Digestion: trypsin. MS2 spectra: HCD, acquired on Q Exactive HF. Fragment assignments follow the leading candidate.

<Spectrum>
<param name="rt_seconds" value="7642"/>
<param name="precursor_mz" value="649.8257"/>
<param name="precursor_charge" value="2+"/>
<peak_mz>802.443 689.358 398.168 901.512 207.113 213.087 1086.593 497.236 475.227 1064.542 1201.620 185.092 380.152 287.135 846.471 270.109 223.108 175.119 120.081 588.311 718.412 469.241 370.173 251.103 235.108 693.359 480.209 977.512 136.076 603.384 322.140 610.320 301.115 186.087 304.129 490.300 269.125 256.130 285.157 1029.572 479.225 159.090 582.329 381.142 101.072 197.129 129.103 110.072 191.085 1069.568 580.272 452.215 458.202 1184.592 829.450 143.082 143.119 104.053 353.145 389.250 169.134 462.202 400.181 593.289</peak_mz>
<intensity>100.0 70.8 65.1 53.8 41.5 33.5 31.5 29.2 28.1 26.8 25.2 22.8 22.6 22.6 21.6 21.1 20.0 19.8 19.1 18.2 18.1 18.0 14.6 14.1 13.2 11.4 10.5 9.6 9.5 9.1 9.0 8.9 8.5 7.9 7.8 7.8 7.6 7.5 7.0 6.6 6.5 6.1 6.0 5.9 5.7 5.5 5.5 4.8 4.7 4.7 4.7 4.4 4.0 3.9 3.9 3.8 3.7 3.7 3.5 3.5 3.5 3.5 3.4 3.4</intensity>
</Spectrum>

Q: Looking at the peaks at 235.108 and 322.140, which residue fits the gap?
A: The two peaks differ by 87.032; this matches serine (S), residue mass 87.032.

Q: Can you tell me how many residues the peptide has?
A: Peptide length = 11 residues.

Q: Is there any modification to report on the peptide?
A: No, nothing to report.

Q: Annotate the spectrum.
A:
| m/z | ion |
|---|---|
| 175.119 | y(1) +R |
| 389.250 | y(3) +TI |
| 490.300 | y(4) +T |
| 603.384 | y(5) +L |
| 718.412 | y(6) +D |
| 846.471 | y(7) +Q |
| 977.512 | y(8) +M |
| 1064.542 | y(9) +S |
| 235.108 | b(2) +SF |
| 322.140 | b(3) +S |
| 829.450 | y(7)-NH3 |
| 304.129 | b(3)-H2O |
| 207.113 | a(2) |
| 101.072 | Q immonium |
| 104.053 | M immonium |
| 120.081 | F immonium |

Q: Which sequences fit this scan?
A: SFSMQDLTTIR (prob. 99%)